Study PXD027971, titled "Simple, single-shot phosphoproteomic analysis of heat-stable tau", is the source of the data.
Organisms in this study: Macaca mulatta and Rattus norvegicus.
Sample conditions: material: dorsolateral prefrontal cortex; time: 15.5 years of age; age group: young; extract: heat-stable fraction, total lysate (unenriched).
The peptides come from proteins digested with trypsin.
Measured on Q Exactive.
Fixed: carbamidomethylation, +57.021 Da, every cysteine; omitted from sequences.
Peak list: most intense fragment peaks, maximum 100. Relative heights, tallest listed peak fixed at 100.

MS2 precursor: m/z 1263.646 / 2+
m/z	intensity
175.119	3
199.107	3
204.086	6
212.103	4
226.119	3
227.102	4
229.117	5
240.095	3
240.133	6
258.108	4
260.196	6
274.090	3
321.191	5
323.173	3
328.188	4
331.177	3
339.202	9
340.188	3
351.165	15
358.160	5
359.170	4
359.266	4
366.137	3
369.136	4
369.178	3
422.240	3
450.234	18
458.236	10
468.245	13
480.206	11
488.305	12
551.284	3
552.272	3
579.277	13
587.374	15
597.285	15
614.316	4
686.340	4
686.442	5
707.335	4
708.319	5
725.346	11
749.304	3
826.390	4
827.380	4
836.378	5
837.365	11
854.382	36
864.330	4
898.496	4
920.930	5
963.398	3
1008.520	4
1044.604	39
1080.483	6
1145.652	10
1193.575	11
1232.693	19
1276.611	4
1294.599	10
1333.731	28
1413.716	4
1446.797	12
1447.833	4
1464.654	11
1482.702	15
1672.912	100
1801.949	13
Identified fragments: 199.11 [TP internal], 212.10 [PN internal], 227.10 [EP internal], 229.12 [VE internal], 240.10 [EQ-H2O internal], 240.13 [b2], 258.11 [EQ internal], 260.20 [y2], 321.19 [b3-H2O], 328.19 [VVE internal], 339.20 [b3], 340.19 [PEL internal], 358.16 [VEE internal], 359.17 [PNF internal], 359.27 [y3], 450.23 [b4-H2O], 458.24 [PNFV internal], 468.25 [b4], 488.31 [y4], 579.28 [b5-H2O], 587.37 [y5], 597.29 [b5], 686.44 [y6], 707.34 [b6-H2O], 708.32 [b6-NH3], 725.35 [b6], 826.39 [a7], 836.38 [b7-H2O], 837.37 [b7-NH3], 854.38 [b7], 920.93 [b16^2+], 1044.60 [y9], 1080.48 [b9], 1145.65 [y10], 1193.58 [b10], 1232.69 [y11], 1276.61 [b11-H2O], 1294.60 [b11], 1333.73 [y12], 1446.80 [y13], 1482.70 [b13], 1672.91 [y15], 1801.95 [y16]
Interpretation: (-17.03)-QKVEEQEPELTSTPNFVVEVIK
Estimated probability: 99%
Mods: cyclisation to pyroglutamate on the N-terminus; Calculated mass: 2525.2901 Da; Intensity explained: 82%; Bonds covered: 16 of 21; Precursor neutral mass: 2525.277 Da; Order not shown by the fragments: Q1-K2, P8-E9, P14-F16, I21-K22